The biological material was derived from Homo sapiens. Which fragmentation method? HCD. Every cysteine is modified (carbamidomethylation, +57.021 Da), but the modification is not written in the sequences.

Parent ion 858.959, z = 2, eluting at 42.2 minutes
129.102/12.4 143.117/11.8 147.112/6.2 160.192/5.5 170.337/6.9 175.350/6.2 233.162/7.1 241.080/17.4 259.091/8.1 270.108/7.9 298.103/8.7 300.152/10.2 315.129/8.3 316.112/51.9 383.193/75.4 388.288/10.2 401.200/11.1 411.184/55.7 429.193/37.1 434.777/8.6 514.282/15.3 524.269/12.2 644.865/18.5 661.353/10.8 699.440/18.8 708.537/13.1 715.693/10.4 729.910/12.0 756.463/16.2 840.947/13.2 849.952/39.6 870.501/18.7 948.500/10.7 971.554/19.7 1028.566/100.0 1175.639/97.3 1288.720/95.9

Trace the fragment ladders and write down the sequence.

The neutral mass is 1715.903 Da for the 2+ precursor at m/z 858.959.

Starting from water plus a proton (19.018), the y series reads from the C-terminus:
y1 147.112: +128.094 = K
y3 388.288: +241.176 = a gap that could be K + L/I
y 699.440: +311.152 = a stretch that the mass alone does not identify
y 756.463: +57.023 = G
y 870.501: +114.038 = N
y 971.554: +101.053 = T
y 1028.566: +57.012 = G
y 1175.639: +147.073 = F
y 1288.720: +113.081 = L/I
Between the last y ion and the whole peptide (MH+): 428.19 = a stretch that the mass alone does not identify

The b series goes from the N-terminus, and its starting value is a proton (1.007):
b2 259.091: +258.084 = tentatively E + E
b3 316.112: +57.021 = G
b4 429.193: +113.081 = L/I

That gives (258.084 Da)GLLFGTNG(311.152 Da)(241.176 Da)K; these steps do not settle the rest. Any L could be I.

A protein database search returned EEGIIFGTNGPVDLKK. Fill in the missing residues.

EE weighs 258.085, for the gap of 258.084.
PVD weighs 311.148, for the gap of 311.152.
LK weighs 241.179, for the gap of 241.176.
Whole peptide: calculated 1715.909 Da, measured 1715.903.

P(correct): 0.99
Ions assigned:
129.102 → y1-18
147.112 → y1
241.080 → b2-18
259.091 → b2
298.103 → b3-18
300.152 → int EGI
316.112 → b3
388.288 → y3
401.200 → a4
411.184 → b4-18
429.193 → b4
524.269 → b5-18
644.865 → y12(2+)
699.440 → y6
729.910 → y14(2+)
756.463 → y7
849.952 → precursor-18(2+)
870.501 → y8
971.554 → y9
1028.566 → y10
1175.639 → y11
1288.720 → y12